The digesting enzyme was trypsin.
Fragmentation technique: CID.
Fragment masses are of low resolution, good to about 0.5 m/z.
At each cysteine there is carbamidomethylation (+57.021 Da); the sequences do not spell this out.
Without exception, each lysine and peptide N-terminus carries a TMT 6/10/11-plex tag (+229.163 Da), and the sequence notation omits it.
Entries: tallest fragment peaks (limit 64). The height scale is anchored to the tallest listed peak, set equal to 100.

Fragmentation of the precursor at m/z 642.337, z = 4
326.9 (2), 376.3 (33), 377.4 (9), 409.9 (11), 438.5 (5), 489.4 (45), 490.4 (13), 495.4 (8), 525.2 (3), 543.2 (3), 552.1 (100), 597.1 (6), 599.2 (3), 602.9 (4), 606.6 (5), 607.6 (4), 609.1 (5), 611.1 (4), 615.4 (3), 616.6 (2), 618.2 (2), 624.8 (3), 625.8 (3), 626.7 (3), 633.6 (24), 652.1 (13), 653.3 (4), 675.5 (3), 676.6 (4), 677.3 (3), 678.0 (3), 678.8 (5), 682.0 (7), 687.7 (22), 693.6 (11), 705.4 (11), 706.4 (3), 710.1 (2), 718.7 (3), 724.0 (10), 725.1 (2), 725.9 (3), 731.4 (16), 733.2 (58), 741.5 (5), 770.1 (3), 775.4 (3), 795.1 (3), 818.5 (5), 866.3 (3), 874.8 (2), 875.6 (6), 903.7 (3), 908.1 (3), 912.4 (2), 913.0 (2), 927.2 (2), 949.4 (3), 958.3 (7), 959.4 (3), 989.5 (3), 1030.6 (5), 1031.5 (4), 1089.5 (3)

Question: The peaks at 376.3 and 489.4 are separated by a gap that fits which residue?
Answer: That is a gap of 113.1, so it matches leucine or isoleucine (L/I) (residue mass 113.1).

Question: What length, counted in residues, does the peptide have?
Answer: 18 amino acid residues.

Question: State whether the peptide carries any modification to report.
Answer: No, nothing to report.

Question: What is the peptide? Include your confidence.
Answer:
1. TFQVLGNLYSEGDCTYLK, confident

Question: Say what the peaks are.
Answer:
mz,ion
552.1,b8^2+
733.2,y10^2+
489.4,y2
376.3,y1
633.6,b9^2+
490.4,y2 isotope
705.4,b4
409.9,b5^2+
724.0,y10-H2O^2+
377.4,y1 isotope
875.6,b6
706.4,b4 isotope
989.5,b7

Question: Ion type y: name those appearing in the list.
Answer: y1, y2 and y10.